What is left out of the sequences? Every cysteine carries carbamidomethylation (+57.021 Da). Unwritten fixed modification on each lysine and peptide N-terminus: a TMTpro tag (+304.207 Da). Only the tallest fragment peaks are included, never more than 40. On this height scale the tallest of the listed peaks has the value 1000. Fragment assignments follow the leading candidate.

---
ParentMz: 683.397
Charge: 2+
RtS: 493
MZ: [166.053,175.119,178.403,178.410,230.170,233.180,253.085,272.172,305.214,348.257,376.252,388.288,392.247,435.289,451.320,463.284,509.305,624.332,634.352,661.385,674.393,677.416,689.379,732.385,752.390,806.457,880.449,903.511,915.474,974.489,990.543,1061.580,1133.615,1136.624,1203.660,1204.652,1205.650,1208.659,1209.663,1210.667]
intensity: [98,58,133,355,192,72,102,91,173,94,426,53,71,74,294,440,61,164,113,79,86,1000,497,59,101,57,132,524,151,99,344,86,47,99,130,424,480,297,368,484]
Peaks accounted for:
mz,ion
451.320,y1 +K
677.416,y3 +PE
806.457,y4 +E
903.511,y5 +P
990.543,y6 +S
376.252,b1 +A
463.284,b2 +S
689.379,b4 +PE
915.474,b6 +PE
348.257,a1
435.289,a2
661.385,a4
674.393,prec-H2O^2+
305.214,intact tag
Putative peptide: ASPEPEK, near certain
Modifications: only the fixed ones
Calculated monoisotopic mass: 1364.7797 Da
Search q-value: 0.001
Source protein: MYND-type zinc finger-containing chromatin reader ZMYND8 (ZMYND8, Q9ULU4)
Location: 667-673
Organism: Homo sapiens
Neutral mass: 1364.779 Da

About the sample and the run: The sample under study is from Homo sapiens. Cleavage enzyme: trypsin. Mass spectrometer Orbitrap Fusion Lumos, fragmentation HCD.